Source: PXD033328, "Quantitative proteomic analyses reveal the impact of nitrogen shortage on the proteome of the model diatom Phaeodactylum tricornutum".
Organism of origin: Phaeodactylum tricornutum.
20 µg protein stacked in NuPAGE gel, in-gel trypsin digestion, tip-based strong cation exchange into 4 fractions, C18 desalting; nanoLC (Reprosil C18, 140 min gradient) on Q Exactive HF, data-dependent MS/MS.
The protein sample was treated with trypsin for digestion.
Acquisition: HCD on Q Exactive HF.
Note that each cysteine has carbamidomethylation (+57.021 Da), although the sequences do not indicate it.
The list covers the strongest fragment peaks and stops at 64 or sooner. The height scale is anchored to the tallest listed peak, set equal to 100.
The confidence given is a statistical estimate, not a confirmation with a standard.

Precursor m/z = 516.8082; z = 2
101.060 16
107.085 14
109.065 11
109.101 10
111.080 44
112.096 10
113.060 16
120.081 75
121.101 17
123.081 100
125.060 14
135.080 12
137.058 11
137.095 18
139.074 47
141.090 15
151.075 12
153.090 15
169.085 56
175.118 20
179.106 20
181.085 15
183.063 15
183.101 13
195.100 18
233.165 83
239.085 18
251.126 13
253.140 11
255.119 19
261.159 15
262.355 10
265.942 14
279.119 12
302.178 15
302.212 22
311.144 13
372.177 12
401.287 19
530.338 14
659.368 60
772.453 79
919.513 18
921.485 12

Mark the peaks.
175.118 (y(1) +R), 401.287 (y(3) +IL), 530.338 (y(4) +E), 659.368 (y(5) +E), 772.453 (y(6) +I), 919.513 (y(7) +F), 261.159 (b(2) +LF), 233.165 (a(2)), 372.177 (internal-IEE), 120.081 (imm. F)

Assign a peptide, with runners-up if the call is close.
{"LFIEEILR": "99%"}

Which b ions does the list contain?
b2.